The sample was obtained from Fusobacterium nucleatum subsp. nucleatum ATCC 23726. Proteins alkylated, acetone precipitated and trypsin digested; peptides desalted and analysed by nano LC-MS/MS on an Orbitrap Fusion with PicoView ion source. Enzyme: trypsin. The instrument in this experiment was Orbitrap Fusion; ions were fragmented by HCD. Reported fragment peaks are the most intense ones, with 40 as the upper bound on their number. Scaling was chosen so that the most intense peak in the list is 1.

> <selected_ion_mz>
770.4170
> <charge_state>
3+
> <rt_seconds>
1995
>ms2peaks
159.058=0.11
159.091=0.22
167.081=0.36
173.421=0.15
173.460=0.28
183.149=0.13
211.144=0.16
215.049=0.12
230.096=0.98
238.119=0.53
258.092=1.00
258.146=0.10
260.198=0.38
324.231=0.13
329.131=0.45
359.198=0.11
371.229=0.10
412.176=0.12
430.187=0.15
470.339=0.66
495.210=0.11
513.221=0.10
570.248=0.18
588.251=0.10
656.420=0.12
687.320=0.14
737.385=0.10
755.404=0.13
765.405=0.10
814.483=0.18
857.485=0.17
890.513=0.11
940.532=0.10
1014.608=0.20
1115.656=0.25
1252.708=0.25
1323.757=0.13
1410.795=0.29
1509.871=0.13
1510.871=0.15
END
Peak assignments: Imm-W 159.091, PI-CO internal 183.149, PI internal 211.144, a2 230.096, b2 258.092, TGV internal 258.146, y2 260.198, PIL internal 324.231, b3 329.131, TTGV internal 359.198, y4 470.339, b5-H2O 513.221, b6 588.251, y5 656.420, b7 687.320, y7 814.483, y18(2+) 940.532, y9 1014.608, y10 1115.656, y11 1252.708, y12 1323.757, y13 1410.795, y14 1509.871, y14 isotope 1510.871
First choice: [Delta:H(2)C(2)]-AC[Carbamidomethyl]ATTGVIVSAHTSLGTWPILK
Assignment confidence: highly likely, 90%
Error: +1.8 ppm
Explained intensity: 70%
Bonds covered: 15 of 21
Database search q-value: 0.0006
Protein: Acyl-CoA dehydrogenase, C-terminal domain protein (bcd2, D5RDU9)
Location: 79-100
Taxon: Fusobacterium nucleatum
Precursor neutral mass: 2308.229 Da
Order not fixed by the main ion series: A1-C2, T5-G6, S14-L15, G16-T17, P19-I20, L21-K22